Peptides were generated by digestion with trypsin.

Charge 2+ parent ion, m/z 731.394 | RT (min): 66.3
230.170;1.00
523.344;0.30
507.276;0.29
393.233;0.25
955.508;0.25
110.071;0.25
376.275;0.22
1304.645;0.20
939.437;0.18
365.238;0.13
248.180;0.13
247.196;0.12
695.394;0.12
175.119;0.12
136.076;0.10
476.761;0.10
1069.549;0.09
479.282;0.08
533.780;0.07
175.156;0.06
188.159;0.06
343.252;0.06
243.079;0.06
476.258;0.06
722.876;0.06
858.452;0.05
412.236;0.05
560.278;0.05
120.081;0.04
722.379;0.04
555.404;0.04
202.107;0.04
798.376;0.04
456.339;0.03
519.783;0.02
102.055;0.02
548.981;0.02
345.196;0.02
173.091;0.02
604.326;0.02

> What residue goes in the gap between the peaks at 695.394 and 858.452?
A residue mass of 163.063, that of tyrosine (Y), matches the observed gap of 163.058.

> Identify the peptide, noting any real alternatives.
(+229.16)-YNPYGDFK(+229.16)
P(correct): 0.99

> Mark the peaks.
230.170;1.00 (tag ion)
523.344;0.30 (y(2))
507.276;0.29 (b(2))
393.233;0.25 (b(1))
955.508;0.25 (y(6))
110.071;0.25 (none)
376.275;0.22 (y(1))
1304.645;0.20 (none)
939.437;0.18 (b(6))
365.238;0.13 (a(1))
248.180;0.13 (none)
247.196;0.12 (none)
695.394;0.12 (y(4))
175.119;0.12 (none)
136.076;0.10 (imm(Y))
476.761;0.10 (none)
1069.549;0.09 (y(7))
479.282;0.08 (a(2))
533.780;0.07 (none)
175.156;0.06 (none)
188.159;0.06 (none)
343.252;0.06 (none)
243.079;0.06 (none)
476.258;0.06 (none)
722.876;0.06 (precursor-NH3^2)
858.452;0.05 (y(5))
412.236;0.05 (none)
560.278;0.05 (none)
120.081;0.04 (imm(F))
722.379;0.04 (none)
555.404;0.04 (none)
202.107;0.04 (none)
798.376;0.04 (none)
456.339;0.03 (none)
519.783;0.02 (none)
102.055;0.02 (none)
548.981;0.02 (none)
345.196;0.02 (none)
173.091;0.02 (none)
604.326;0.02 (b(3))

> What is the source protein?
Phospholipid-transporting ATPase, putative (PF3D7_1223400, Q8I5I3), residues 387 to 394.